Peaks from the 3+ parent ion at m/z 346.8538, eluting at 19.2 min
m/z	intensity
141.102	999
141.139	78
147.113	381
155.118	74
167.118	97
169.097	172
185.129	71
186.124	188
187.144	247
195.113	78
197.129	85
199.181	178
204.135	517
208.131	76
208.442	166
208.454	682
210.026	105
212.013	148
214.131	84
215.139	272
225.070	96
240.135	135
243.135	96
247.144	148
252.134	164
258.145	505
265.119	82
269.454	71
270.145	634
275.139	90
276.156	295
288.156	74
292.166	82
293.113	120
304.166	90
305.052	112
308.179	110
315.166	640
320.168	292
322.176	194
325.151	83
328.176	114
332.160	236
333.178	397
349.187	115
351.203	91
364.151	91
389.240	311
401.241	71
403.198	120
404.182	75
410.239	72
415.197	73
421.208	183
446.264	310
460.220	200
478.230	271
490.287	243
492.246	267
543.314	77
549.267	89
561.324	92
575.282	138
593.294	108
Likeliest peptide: [+57.0215]-KYEATLEK
Confidence in the match: tentative, 55%
Runners-up: K[+57.0215]YEATLEK (speculative, 35%)
Source protein: Albumin (Alb, P07724) | Taxon: Mus musculus | Neutral mass: 1037.540 Da
Fragment annotation for the leading candidate: y1 147.11, y2 276.16, y3 389.24, y4 490.29, y5 561.32, b1 186.12, b2 349.19, b3 478.23, b4 549.27, b4²⁺ 275.14, y2-H2O 258.15, y5-H2O 543.31, b2-NH3 332.16, b3-H2O 460.22, internal-YEA 364.15

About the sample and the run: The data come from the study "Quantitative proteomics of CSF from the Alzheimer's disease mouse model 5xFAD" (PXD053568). Organism of origin: Mus musculus. Recorded for this sample: material: cerebrospinal fluid. Peptides were produced with trypsin as the protease. The measurements used Q Exactive HF as the mass spectrometer and HCD for fragmentation.